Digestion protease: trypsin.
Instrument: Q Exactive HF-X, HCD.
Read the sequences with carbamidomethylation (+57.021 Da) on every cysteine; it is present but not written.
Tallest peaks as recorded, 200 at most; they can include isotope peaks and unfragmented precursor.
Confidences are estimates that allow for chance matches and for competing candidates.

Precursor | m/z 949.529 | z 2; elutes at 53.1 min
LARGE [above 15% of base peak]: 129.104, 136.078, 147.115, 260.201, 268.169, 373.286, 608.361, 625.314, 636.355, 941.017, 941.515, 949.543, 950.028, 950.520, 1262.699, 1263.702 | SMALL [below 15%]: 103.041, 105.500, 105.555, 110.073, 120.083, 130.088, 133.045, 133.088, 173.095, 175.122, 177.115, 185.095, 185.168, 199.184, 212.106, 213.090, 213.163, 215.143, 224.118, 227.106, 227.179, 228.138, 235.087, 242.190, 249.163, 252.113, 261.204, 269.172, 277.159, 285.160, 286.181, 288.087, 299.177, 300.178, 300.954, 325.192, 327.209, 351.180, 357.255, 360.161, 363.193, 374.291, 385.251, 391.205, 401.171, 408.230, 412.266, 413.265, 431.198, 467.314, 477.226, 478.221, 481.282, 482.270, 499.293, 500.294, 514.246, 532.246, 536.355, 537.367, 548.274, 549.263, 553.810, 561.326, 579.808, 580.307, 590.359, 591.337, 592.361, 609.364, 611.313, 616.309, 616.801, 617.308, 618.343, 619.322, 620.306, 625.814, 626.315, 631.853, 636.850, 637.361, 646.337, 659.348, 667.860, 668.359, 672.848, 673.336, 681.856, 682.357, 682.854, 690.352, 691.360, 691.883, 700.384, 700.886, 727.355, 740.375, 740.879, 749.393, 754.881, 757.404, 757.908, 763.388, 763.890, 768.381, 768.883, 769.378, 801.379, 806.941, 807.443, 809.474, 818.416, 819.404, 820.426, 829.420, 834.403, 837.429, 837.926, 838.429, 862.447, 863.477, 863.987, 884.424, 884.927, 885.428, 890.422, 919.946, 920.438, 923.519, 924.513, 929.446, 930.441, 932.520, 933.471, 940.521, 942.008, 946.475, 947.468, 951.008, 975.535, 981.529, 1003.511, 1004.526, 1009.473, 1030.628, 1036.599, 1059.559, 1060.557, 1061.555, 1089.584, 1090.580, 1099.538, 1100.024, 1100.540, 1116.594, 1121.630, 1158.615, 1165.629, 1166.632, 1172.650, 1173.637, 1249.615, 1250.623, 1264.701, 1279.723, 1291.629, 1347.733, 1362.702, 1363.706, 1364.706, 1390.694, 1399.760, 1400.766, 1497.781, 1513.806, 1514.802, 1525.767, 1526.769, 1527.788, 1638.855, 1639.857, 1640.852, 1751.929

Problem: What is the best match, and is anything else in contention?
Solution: ATLVNHPELNCLYLLK
Match confidence: almost certain
Runners-up: none found

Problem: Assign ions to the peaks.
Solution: 110.073 -> immonium H | 129.104 -> y1-H2O | 130.088 -> y1-NH3 | 133.045 -> immonium C(cam) | 136.078 -> immonium Y | 147.115 -> y1 | 173.095 -> b2 | 185.168 -> int LV-CO | 199.184 -> int LL-CO | 213.163 -> int LV | 215.143 -> int TL | 224.118 -> int NH-CO | 227.106 -> int PE | 227.179 -> int LL | 228.138 -> int LN | 242.190 -> y2-H2O | 249.163 -> int LY-CO | 252.113 -> int NH | 260.201 -> y2 | 261.204 -> y2 iso1 | 268.169 -> b3-H2O | 269.172 -> b3-H2O iso1 | 277.159 -> int LY | 286.181 -> b3 | 327.209 -> int LVN | 351.180 -> int VNH | 357.255 -> a4 | 373.286 -> y3 | 374.291 -> y3 iso1 | 385.251 -> b4 | 481.282 -> b5-H2O | 482.270 -> b5-NH3 | 499.293 -> b5 | 500.294 -> b5 iso1 | 536.355 -> y4 | 608.361 -> a6 | 609.364 -> a6 iso1 | 616.309 -> b11-H2O^2 | 616.801 -> b11-NH3^2 | 617.308 -> b11-NH3^2 iso1 | 618.343 -> b6-H2O | 619.322 -> b6-NH3 | 625.314 -> b11^2 | 625.814 -> b11^2 iso1 | 626.315 -> b11^2 iso2 | 631.853 -> y10^2 | 636.355 -> b6 | 637.361 -> b6 iso1 | 672.848 -> b12-H2O^2 | 673.336 -> b12-NH3^2 | 681.856 -> b12^2 | 682.357 -> b12^2 iso1 | 682.854 -> b12^2 iso2 | 700.384 -> y11^2 | 700.886 -> y11^2 iso1 | 727.355 -> int PELNCL | 754.881 -> b13-NH3^2 | 757.404 -> y12^2 | 757.908 -> y12^2 iso1 | 763.388 -> b13^2 | 763.890 -> b13^2 iso1 | 806.941 -> y13^2 | 807.443 -> y13^2 iso1 | 809.474 -> y6 | 862.447 -> b8 | 863.477 -> y14^2 | 923.519 -> y7 | 940.521 -> prec-H2O^2 | 941.017 -> prec-NH3^2 | 941.515 -> prec-NH3^2 iso1 | 942.008 -> prec-NH3^2 iso2 | 975.535 -> b9 | 1036.599 -> y8 | 1089.584 -> b10 | 1090.580 -> b10 iso1 | 1249.615 -> b11 | 1250.623 -> b11 iso1 | 1262.699 -> y10 | 1263.702 -> y10 iso1 | 1264.701 -> y10 iso2 | 1362.702 -> b12 | 1363.706 -> b12 iso1 | 1364.706 -> b12 iso2 | 1399.760 -> y11 | 1400.766 -> y11 iso1 | 1497.781 -> a13 | 1513.806 -> y12 | 1514.802 -> y12 iso1 | 1525.767 -> b13 | 1526.769 -> b13 iso1 | 1638.855 -> b14 | 1639.857 -> b14 iso1 | 1640.852 -> b14 iso2 | 1751.929 -> b15
Likely co-fragmented peptide: GDDLIVSHGNGPQVGNLLLQQAAANSEK, 3+, precursor 949.16. Ions: 288.087 -> b3 | 363.193 -> y3 | 401.171 -> b4 | 548.274 -> y5 | 690.352 -> y7 | 818.416 -> y8 | 946.475 -> y9 | 1059.559 -> y10 | 1172.650 -> y11